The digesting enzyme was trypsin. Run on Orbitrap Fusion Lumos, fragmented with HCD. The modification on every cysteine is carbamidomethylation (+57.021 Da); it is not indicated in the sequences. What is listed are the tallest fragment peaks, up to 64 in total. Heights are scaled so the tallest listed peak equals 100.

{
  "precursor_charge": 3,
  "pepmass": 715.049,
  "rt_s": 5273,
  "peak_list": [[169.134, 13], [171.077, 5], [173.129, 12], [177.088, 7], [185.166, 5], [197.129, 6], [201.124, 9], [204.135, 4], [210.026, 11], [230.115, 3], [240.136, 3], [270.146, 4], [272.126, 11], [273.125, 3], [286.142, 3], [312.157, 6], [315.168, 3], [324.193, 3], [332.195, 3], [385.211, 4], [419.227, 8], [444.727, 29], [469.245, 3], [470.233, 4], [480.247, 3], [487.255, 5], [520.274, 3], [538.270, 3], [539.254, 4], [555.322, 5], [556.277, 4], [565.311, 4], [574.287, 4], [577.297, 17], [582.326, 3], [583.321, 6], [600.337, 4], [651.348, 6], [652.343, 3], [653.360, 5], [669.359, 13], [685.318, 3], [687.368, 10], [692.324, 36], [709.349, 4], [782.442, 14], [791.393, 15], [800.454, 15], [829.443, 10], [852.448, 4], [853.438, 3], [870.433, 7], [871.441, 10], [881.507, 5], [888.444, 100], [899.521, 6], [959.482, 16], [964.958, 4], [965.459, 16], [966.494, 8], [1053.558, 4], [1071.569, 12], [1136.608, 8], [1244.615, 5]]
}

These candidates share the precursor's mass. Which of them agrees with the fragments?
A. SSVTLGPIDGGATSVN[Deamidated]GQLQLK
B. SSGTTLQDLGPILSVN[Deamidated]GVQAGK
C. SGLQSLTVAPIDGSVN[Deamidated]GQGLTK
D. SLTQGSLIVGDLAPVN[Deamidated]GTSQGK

Choice D (SLTQGSLIVGDLAPVN[Deamidated]GTSQGK). b and y ions matched: 0 for A, 1 for B, 1 for C and 19 for D.

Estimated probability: 99%
Peaks accounted for: 169.134 int PV-CO, 173.129 a2, 197.129 int PV, 201.124 b2, 204.135 y2, 230.115 int TQ, 272.126 int VGD, 286.142 int GDL, 312.157 int PVN[Deamidated], 315.168 y3-NH3, 332.195 y3, 385.211 int IVGD, 419.227 y4, 444.727 y9(2+), 469.245 b5-H2O, 480.247 y10(2+), 487.255 b5, 520.274 y5, 556.277 b6-H2O, 574.287 b6, 577.297 y6, 669.359 b7-H2O, 687.368 b7, 692.324 y7, 782.442 b8-H2O, 791.393 y8, 800.454 b8, 870.433 y9-H2O, 881.507 b9-H2O, 888.444 y9, 899.521 b9, 959.482 y10, 1053.558 b11-H2O, 1071.569 b11, 1244.615 y13